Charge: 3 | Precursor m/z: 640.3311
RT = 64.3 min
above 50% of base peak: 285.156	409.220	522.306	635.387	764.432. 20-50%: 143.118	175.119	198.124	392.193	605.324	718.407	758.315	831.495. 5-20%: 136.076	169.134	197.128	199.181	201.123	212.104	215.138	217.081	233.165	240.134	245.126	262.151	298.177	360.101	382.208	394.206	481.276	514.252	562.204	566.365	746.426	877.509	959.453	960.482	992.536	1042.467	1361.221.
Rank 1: (cam)-LNPVTTDEDLEIIFSR
Est. probability: 75%
Other possibilities: something unlisted 25%
Observed mass: 1917.971 Da
What each peak is: 143.118 -> a1 | 169.134 -> PV-CO internal | 175.119 -> y1 | 197.128 -> PV internal | 201.123 -> VT internal | 212.104 -> NP internal | 217.081 -> TD internal | 245.126 -> y2-NH3 | 262.151 -> y2 | 285.156 -> b2 | 298.177 -> PVT internal | 360.101 -> DED internal | 382.208 -> b3 | 392.193 -> y3-NH3 | 409.220 -> y3 | 481.276 -> b4 | 514.252 -> PVTTD internal | 522.306 -> y4 | 635.387 -> y5 | 746.426 -> y6-H2O | 764.432 -> y6 | 877.509 -> y7 | 992.536 -> y8 | 1042.467 -> b9

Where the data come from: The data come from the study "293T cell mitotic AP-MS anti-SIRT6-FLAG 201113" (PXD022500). The sample derives from Homo sapiens. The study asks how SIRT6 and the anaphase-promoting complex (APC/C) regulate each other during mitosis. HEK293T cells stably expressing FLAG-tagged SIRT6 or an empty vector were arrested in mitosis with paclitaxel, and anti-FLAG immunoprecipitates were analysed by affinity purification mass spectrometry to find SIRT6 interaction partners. Sample conditions: strain: HEK293T; material: cells; treatment: paclitaxel (mitotic arrest); time: mitosis; medium: DMEM with 10% fetal bovine serum; extract: anti-FLAG immunoprecipitation, in-gel digest. Protease used: trypsin. Note that the data were acquired on Q Exactive HF with HCD fragmentation.